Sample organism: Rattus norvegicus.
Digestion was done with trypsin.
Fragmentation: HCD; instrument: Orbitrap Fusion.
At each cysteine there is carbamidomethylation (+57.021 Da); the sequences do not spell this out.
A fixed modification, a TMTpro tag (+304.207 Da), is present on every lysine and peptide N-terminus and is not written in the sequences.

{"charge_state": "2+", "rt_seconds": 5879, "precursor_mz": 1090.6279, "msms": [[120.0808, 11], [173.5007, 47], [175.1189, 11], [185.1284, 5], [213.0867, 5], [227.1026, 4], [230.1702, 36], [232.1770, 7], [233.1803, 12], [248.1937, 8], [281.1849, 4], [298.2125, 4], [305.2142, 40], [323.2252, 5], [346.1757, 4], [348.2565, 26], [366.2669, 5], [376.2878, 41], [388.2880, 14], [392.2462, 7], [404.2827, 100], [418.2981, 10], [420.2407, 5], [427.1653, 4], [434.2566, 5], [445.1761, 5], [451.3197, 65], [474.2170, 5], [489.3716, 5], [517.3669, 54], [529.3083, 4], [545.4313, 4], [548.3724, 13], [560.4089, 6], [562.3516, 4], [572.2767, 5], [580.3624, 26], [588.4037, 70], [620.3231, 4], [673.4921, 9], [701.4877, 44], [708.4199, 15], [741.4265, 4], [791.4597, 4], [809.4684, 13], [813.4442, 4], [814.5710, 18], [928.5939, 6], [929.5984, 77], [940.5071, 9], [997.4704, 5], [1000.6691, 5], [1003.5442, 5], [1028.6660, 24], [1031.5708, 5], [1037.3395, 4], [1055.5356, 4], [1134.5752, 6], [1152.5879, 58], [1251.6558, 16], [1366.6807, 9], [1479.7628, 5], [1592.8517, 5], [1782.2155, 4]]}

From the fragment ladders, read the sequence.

For precursor m/z 1090.6279 and charge 2+: neutral mass 2179.241 Da.

Stepping through the y ions from the C-terminus, beginning from water plus a proton (19.018):
y1 451.3197: +432.3019 = K(+304.21)
y2 580.3624: +129.0427 = E
y3 708.4199: +128.0575 = Q
y4 809.4684: +101.0485 = T
y5 940.5071: +131.0387 = M
y6 1055.5356: +115.0285 = D
y7 1152.5879: +97.0523 = P
y8 1251.6558: +99.0679 = V
y9 1366.6807: +115.0249 = D
y10 1479.7628: +113.0821 = L/I
y11 1592.8517: +113.0889 = L/I
The gap from the last y ion to the whole peptide (MH+) is 587.40, which corresponds to a gap that this step does not resolve

From a start of one proton (1.007), the b ions read from the N-terminal end:
b1 404.2827: +403.2754 = V with the terminal +304.21
b2 517.3669: +113.0842 = L/I
b3 588.4037: +71.0368 = A
b4 701.4877: +113.0840 = L/I
b5 814.5710: +113.0833 = L/I
b6 929.5984: +115.0274 = D
b7 1028.6660: +99.0676 = V

With a calculated mass of 2179.242 Da, VLALLDVPDMTQEK is the matched peptide. The mass differences alone cannot distinguish L from I.

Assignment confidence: near certain, 99%
Assigned peaks: 451.3197 -> y1, 580.3624 -> y2, 708.4199 -> y3, 809.4684 -> y4, 940.5071 -> y5, 1055.5356 -> y6, 1152.5879 -> y7, 1251.6558 -> y8, 1366.6807 -> y9, 1479.7628 -> y10, 1592.8517 -> y11, 404.2827 -> b1, 517.3669 -> b2, 588.4037 -> b3, 701.4877 -> b4, 814.5710 -> b5, 929.5984 -> b6, 1028.6660 -> b7, 562.3516 -> y2-H2O, 791.4597 -> y4-H2O, 1134.5752 -> y7-H2O, 376.2878 -> a1, 489.3716 -> a2, 560.4089 -> a3, 673.4921 -> a4, 1000.6691 -> a7, 185.1284 -> internal LA, 213.0867 -> internal PD, 298.2125 -> internal LAL, 445.1761 -> internal PDMT, 305.2142 -> cleaved tag